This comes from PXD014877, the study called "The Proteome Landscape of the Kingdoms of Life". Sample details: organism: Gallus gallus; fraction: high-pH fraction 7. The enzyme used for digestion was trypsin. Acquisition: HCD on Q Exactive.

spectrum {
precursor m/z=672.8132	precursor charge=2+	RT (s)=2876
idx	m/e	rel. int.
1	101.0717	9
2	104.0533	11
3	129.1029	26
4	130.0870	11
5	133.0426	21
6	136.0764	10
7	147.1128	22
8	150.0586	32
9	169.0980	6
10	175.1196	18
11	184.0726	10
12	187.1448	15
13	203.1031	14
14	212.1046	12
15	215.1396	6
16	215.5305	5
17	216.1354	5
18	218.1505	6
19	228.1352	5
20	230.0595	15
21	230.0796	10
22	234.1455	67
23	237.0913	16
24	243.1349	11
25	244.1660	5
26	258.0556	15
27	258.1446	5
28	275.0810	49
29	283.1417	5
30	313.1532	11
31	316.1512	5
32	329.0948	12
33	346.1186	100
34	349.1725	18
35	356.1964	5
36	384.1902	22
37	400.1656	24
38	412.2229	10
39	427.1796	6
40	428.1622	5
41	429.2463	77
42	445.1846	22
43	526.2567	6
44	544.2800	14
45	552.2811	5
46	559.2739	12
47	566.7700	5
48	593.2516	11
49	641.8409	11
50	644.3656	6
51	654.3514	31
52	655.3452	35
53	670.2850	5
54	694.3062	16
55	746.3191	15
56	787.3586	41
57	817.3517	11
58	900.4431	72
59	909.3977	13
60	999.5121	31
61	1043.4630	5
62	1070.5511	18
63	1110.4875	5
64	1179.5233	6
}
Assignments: y1 (147.1128), y2 (218.1505), y4 (429.2463), y7 (787.3586), y8 (900.4431), y9 (999.5121), y10 (1070.5511), b2 (275.0810), b3 (346.1186), b4 (445.1846), y1-H2O (129.1029), y1-NH3 (130.0870), y4-NH3 (412.2229), b2-NH3 (258.0556), b3-NH3 (329.0948), b4-H2O (427.1796), b4-NH3 (428.1622), a1 (133.0426), PN internal (212.1046), IN internal (228.1352), PNA internal (283.1417)
Hits:
1. C(cam)NAVINEDPNAK | almost certain, 99%
PTMs: carbamidomethylation on C1
Chemical formula: C54H89N17O21S
Mass error: -1.6 ppm
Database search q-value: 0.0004
Precursor neutral mass: 1343.612 Da
Order not shown by the fragments: C1-N2, N6-D8, P9-N10